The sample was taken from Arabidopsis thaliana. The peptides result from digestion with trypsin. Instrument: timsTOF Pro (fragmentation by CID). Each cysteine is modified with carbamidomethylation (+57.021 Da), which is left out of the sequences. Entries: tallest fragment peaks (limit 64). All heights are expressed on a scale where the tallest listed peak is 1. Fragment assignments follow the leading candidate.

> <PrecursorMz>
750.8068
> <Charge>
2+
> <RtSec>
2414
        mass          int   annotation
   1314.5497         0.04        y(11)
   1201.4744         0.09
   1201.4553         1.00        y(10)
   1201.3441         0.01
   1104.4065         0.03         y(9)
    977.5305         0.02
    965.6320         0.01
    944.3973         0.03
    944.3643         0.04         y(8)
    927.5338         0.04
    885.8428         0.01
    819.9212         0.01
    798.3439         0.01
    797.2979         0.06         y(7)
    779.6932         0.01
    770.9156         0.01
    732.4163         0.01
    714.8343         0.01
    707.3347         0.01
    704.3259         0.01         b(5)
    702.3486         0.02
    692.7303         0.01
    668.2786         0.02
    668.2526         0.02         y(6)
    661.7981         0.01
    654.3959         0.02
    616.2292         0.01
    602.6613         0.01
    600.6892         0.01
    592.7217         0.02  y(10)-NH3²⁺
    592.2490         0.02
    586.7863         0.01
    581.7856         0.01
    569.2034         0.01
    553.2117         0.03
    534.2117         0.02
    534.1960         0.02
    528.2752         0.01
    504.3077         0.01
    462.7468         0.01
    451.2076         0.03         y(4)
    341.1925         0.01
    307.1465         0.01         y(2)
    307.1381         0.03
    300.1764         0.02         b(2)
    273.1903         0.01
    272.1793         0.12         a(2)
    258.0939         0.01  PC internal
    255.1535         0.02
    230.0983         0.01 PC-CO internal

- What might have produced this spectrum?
  #1 WLPCFECGGSCK | 99%

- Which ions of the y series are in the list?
  y2, y4, y6, y7, y8, y9, y10 and y11.

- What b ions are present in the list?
  b2 and b5.

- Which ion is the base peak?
  The peak at m/z 1201.4553 is y(10): the last 10 residues (PCFECGGSCK), charge 1+.